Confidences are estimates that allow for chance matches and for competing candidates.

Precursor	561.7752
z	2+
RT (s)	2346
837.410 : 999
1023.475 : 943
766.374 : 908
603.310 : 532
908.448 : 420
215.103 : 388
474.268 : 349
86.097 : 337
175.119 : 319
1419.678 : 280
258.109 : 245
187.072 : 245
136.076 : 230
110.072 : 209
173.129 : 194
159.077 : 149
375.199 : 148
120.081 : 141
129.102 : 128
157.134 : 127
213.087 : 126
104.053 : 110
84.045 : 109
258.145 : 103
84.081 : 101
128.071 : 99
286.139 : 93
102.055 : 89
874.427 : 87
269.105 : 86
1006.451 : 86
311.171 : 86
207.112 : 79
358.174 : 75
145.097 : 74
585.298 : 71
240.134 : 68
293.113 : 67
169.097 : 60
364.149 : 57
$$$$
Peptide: VDAAYEVAER (99%)
Modifications: none
Chemical formula: C48H75N13O18
Theoretical neutral mass: 1121.5353 Da
Intensity explained: 73%
From protein: Matrix metalloproteinase-20 (MMP20, O60882)
Taxon: Homo sapiens
Neutral mass: 1121.536 Da
Peak labels: [(84.045, "Imm-E-H2O"), (102.055, "Imm-E"), (136.076, "Imm-Y"), (159.077, "int DA-CO"), (175.119, "y1"), (187.072, "int DA"), (215.103, "b2"), (258.109, "int DAA"), (258.145, "a3"), (286.139, "b3"), (293.113, "int YE"), (358.174, "y3-NH3"), (364.149, "int AYE"), (375.199, "y3"), (474.268, "y4"), (585.298, "y5-H2O"), (603.310, "y5"), (766.374, "y6"), (837.410, "y7"), (908.448, "y8"), (1006.451, "y9-NH3"), (1023.475, "y9")]

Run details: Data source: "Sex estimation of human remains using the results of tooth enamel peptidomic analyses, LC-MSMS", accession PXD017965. The sample originates from Homo sapiens. The study tests whether LC-MS/MS peptidomics of tooth enamel can estimate the sex of human remains by detecting X- and Y-chromosome amelogenin peptides. Teeth from 23 individuals of different archaeological age, preservation state and tooth generation (deciduous and permanent) were acid-etched and analysed. Two teeth were etched three times in succession; the others were etched once. Conditions of this sample: material: tooth enamel (archaeological remains). No protease was added before measurement. The peptides were measured on Q Exactive.